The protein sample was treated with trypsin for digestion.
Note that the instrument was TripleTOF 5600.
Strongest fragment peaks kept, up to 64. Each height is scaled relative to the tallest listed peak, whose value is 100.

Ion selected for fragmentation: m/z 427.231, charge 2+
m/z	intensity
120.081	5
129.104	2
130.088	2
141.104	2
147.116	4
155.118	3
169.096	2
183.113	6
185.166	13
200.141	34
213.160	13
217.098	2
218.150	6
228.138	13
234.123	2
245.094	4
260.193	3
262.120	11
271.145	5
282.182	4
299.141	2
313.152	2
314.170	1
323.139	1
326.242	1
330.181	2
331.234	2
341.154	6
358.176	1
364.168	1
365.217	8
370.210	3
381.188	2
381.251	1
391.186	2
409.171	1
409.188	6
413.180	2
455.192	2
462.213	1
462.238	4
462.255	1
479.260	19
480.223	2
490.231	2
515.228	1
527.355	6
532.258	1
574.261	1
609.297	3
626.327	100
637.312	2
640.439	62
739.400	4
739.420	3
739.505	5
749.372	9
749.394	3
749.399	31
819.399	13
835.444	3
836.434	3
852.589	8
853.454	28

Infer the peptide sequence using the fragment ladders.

Precursor at m/z 427.231 and 2+, hence neutral mass 852.447 Da.

From the C-terminus, the y series, with water plus one proton (19.018) as its origin:
y1 147.116: +128.098 = K
y2 218.150: +71.034 = A
y3 365.217: +147.067 = F
y4 479.260: +114.043 = N
y5 626.327: +147.067 = F
y6 739.420: +113.093 = L/I
Mass difference, last y ion to MH+: 114.03 = N

The peptide NLFNFAK is the match, with a theoretical mass of 852.449 Da. The masses do not tell L from I, so that choice is not read from the ladders.

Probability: 99%
Identified fragments:
ion	m/z
y1	147.116
y2	218.150
y3	365.217
y4	479.260
y5	626.327
y6	739.420
y6²⁺	370.210
b2	228.138
y1-H2O	129.104
y1-NH3	130.088
y4-NH3	462.238
y5-NH3	609.297
b3-NH3	358.176
a2	200.141
parent	853.454
internal FN-CO	234.123
internal FN	262.120
internal FNF	409.188
internal FNFA	480.223
imm. F	120.081